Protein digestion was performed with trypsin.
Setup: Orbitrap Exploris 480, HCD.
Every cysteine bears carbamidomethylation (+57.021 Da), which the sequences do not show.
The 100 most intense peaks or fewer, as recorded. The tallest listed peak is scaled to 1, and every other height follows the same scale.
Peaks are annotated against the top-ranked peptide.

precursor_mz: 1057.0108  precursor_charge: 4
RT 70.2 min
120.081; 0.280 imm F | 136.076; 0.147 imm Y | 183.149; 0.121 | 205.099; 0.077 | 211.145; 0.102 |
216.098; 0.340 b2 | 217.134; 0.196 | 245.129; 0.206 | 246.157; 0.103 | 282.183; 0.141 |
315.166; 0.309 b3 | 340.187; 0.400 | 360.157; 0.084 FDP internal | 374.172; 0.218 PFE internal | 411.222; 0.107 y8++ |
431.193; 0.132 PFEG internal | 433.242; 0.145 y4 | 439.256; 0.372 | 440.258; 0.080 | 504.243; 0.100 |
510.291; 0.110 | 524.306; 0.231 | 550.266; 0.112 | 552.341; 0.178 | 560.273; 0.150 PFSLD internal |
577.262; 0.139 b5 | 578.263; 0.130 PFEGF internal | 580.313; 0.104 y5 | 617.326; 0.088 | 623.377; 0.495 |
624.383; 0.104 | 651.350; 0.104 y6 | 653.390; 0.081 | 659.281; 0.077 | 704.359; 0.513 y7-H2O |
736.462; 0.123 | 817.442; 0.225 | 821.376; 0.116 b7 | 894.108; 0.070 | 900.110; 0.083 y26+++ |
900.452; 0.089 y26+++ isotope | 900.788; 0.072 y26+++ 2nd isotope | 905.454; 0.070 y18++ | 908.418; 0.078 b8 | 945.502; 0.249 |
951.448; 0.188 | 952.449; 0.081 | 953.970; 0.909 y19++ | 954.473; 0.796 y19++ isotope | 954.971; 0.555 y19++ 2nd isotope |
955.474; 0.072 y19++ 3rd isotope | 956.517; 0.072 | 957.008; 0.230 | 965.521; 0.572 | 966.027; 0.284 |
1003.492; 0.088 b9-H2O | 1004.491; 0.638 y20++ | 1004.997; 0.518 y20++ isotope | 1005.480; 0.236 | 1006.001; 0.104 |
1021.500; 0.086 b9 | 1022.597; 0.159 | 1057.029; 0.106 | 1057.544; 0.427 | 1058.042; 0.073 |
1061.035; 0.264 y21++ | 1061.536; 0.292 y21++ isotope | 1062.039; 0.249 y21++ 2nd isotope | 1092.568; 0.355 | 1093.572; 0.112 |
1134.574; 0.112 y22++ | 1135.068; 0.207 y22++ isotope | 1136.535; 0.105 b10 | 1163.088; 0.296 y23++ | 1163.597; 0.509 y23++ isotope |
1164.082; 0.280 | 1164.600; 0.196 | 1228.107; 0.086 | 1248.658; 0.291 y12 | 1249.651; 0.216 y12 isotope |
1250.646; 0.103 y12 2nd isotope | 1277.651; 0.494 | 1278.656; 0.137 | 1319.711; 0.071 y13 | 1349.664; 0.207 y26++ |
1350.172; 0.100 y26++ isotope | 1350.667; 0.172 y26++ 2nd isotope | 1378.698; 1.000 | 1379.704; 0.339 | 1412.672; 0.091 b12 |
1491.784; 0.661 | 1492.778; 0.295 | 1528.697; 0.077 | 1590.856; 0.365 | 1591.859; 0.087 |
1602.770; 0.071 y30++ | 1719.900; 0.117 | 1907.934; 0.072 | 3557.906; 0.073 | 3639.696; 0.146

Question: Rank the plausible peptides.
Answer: TNVFDPFSLDLYDPFEGFLTPSGMTNAPSKDVAAFTNAK
Assignment confidence: 99%
Alternative assignments: none found
Probably mixed in: ALPLEVITNAFQISLEEAR (2+, m/z 1057.58): y2 246.157, b3 282.183, y4 504.243, b5 524.306, y5 617.326, b6 623.377, b7 736.462, y7 817.442, y8 945.502, y9 1092.568, y11 1277.651, y12 1378.698, y13 1491.784, y14 1590.856, y15 1719.900